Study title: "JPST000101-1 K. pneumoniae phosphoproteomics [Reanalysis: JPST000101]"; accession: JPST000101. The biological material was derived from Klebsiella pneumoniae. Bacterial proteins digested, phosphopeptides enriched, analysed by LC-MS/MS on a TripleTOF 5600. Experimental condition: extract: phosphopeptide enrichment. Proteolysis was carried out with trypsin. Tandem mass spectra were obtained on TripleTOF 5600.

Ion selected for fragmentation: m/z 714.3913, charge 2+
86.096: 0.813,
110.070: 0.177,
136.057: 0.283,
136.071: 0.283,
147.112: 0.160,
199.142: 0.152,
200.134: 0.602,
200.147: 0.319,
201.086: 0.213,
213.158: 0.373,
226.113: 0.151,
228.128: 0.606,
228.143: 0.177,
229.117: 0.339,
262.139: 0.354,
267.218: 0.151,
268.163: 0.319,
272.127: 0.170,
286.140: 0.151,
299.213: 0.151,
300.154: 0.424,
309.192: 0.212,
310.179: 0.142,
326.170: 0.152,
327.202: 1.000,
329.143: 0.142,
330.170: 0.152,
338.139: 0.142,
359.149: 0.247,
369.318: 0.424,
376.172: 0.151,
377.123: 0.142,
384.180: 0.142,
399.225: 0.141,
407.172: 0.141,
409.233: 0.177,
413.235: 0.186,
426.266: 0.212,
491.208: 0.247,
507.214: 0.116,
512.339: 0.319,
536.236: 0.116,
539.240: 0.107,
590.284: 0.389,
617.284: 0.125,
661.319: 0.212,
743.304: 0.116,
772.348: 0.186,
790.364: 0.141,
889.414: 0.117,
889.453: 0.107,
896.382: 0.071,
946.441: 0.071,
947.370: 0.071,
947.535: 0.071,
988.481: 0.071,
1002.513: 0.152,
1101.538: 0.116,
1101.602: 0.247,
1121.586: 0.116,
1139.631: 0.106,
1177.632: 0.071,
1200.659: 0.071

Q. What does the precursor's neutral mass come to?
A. 1426.768 Da, found by subtracting 1.00728 from the m/z and multiplying the difference by 2.

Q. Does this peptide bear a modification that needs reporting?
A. No, none.

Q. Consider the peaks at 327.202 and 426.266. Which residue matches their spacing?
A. The step is 99.064; valine (V) has residue mass 99.068 and matches it.

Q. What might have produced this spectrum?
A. NLVVLVEAVDNDK, probability 99%

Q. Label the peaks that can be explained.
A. 147.112 -> y1+, 262.139 -> y2+, 491.208 -> y4+, 590.284 -> y5+, 661.319 -> y6+, 790.364 -> y7+, 889.414 -> y8+, 1002.513 -> y9+, 1200.659 -> y11+, 327.202 -> b3+, 426.266 -> b4+, 359.149 -> y3-NH3+, 772.348 -> y7-H2O+, 309.192 -> b3-H2O+, 310.179 -> b3-NH3+, 299.213 -> a3+, 286.140 -> int. AVD, 300.154 -> int. VEA, 329.143 -> int. VDN, 399.225 -> int. VEAV, 413.235 -> int. LVEA, 86.096 -> immonium L/I

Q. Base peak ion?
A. Peak at m/z 327.202, assigned b3+: the first 3 residues (NLV), charge 1+.

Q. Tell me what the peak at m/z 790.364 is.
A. m/z 790.364, ion y7+, the last 7 residues (EAVDNDK), charge 1+.

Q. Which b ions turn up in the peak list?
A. b3 and b4.

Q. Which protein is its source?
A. Cytosol non-specific dipeptidase (DM078_24590, A0AB73VWP7), residues 297 to 309; number of other genes with the same peptide: 5.